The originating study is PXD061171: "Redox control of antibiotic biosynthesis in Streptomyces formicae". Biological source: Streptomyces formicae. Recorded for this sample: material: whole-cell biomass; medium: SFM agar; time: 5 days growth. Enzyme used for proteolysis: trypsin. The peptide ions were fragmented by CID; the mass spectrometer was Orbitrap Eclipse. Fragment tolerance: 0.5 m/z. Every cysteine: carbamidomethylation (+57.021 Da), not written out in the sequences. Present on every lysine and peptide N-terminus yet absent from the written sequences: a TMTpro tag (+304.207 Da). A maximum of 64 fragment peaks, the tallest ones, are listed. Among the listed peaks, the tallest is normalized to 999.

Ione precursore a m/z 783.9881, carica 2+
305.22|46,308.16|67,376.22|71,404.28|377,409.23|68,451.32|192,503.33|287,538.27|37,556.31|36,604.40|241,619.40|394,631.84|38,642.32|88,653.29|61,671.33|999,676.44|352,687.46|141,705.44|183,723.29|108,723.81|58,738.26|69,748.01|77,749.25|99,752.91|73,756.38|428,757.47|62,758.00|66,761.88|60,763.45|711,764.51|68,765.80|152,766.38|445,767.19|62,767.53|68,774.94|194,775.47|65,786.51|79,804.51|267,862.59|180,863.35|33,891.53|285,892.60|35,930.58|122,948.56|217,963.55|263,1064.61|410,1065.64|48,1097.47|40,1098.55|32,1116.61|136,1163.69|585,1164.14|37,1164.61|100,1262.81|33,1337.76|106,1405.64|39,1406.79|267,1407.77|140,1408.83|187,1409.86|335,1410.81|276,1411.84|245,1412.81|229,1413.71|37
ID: VVTTVSGPAK (confident)
Modifications: only the fixed ones; Chemical formula: C58[13C]14H125N13[15N]4O20; Calculated monoisotopic mass: 1565.9638 Da; Error: -1.4 ppm; Matched intensity: 52%; From protein: Bifunctional protein: zinc-containing alcohol dehydrogenase, quinone oxidoreductase (NADPH:quinone reductase), Similar to arginate lyase (KY5_7318, A0A291QLE4); Residues: 179-188; Species: Streptomyces formicae; Order not fixed by the main ion series: P8-A9
Peak labels: 763.45 y5 | 1163.69 y9 | 1064.61 y8 | 619.40 y3 | 404.28 b1 | 676.44 y4 | 503.33 b2 | 891.53 b6 | 804.51 b5 | 963.55 y7 | 604.40 b3 | 948.56 b7 | 774.94 p-H2O++ | 451.32 y1 | 705.44 b4 | 862.59 y6 | 687.46 b4-H2O | 1116.61 b9 | 930.58 b7-H2O | 786.51 b5-H2O | 376.22 a1 | 764.51 y5 13C | 1065.64 y8 13C | 892.60 b6 13C